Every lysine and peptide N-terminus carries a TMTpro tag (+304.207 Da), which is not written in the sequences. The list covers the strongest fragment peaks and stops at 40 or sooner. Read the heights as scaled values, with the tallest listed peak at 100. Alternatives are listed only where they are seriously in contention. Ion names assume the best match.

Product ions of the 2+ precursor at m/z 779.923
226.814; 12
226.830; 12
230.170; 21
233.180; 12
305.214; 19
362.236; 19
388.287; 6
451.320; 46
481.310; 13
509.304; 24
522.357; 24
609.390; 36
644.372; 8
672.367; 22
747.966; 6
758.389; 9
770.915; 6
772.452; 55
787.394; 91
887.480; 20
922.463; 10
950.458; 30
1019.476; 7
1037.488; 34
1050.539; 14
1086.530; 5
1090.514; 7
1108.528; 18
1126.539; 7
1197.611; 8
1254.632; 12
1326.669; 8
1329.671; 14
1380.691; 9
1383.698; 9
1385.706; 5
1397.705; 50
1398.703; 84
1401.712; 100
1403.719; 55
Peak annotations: tag ion 305.214, b1 362.236, y1 451.320, a2 481.310, b2 509.304, y2 522.357, y3 609.390, a3 644.372, b3 672.367, p-H2O++ 770.915, y4 772.452, b4 787.394, y5 887.480, a5 922.463, b5 950.458, b6-H2O 1019.476, b6 1037.488, y6 1050.539, b7-H2O 1090.514, b7 1108.528, y7 1197.611
Leading candidate: GFYDYSAK
Conf.: 0.99
PTMs: only the fixed ones; Elemental formula: C61[13C]14H109N11[15N]4O20; Monoisotopic mass: 1557.8324 Da; Backbone bonds with an ion: 7 of 7

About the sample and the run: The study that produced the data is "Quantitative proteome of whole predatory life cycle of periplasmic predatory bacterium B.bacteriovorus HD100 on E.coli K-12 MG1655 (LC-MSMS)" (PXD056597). This one is from Bdellovibrio bacteriovorus HD100. Conditions of this sample: strain: HD100 and K-12 MG1655; material: cell pellet; genotype: wild type; medium: Ca/HEPES buffer. enzyme=trypsin. Data acquired on Orbitrap Fusion Lumos.